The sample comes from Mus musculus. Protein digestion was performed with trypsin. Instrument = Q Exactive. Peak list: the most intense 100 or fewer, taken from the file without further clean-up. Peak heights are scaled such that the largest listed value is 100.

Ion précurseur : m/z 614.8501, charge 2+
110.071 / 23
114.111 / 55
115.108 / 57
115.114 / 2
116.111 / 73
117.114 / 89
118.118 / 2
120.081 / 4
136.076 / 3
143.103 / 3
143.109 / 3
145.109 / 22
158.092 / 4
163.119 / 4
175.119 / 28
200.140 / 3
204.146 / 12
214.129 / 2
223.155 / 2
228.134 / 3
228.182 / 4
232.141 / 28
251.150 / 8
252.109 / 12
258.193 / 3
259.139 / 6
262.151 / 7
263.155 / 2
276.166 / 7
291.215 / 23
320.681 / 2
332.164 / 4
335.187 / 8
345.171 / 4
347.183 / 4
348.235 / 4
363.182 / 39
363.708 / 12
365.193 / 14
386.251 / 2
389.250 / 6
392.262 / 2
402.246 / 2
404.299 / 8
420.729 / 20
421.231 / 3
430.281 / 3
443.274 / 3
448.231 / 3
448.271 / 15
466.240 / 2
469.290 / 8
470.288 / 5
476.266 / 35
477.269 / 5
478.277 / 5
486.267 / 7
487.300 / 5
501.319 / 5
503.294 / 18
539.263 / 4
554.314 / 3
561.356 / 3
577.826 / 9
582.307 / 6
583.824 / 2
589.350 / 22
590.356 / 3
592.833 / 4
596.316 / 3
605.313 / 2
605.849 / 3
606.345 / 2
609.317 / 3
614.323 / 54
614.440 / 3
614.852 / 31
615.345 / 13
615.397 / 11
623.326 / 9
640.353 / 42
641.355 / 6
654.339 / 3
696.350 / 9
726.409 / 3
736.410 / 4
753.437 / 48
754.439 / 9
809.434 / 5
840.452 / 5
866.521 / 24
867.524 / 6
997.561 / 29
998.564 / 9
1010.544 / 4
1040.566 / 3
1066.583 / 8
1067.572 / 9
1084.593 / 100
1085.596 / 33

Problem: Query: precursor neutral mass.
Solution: Mass (neutral) 1227.686 Da, computed as (m/z − 1.00728) × 2.

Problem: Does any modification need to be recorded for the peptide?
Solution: Yes. What should be reported: an iTRAQ 4-plex tag on the N-terminus.

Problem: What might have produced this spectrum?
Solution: (itraq4)-SMILHNITR, probability 0.99

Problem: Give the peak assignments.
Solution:
117.114: tag reporter
116.111: tag reporter
115.108: tag reporter
114.111: tag reporter
753.437: y6
640.353: y5
363.182: b2
476.266: b3
614.852: p 2+
997.561: y8
232.141: b1
175.119: y1
866.521: y7
110.071: imm H
145.109: whole tag
589.350: b4
420.729: b6 2+
503.294: y4
448.271: a3
365.193: internal LHN
363.708: b5 2+
252.109: internal HN
204.146: a1
623.326: y5-NH3
754.439: y6 isotope
998.564: y8 isotope
335.187: a2
251.150: internal LH
276.166: y2
486.267: y4-NH3
641.355: y5 isotope
259.139: y2-NH3
867.524: y7 isotope
389.250: y3
477.269: b3 isotope
840.452: b6
478.277: internal ILHN
158.092: y1-NH3
736.410: y6-NH3
345.171: b2-H2O
726.409: b5
561.356: a4
421.231: b6 2+ isotope
605.849: p-H2O 2+
200.140: internal NI-CO
590.356: b4 isotope
228.134: internal NI
606.345: p-H2O 2+ isotope
115.114: tag reporter
118.118: tag reporter isotope
223.155: internal LH-CO
320.681: y5 2+
466.240: internal HNIT

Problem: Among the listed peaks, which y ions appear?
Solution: y1, y2, y3, y4, y5, y6, y7 and y8.

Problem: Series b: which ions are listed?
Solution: b1, b2, b3, b4, b5 and b6.

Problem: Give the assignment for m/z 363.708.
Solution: Assignment for m/z 363.708: b5 2+, i.e. the first 5 residues (SMILH), charge 2+.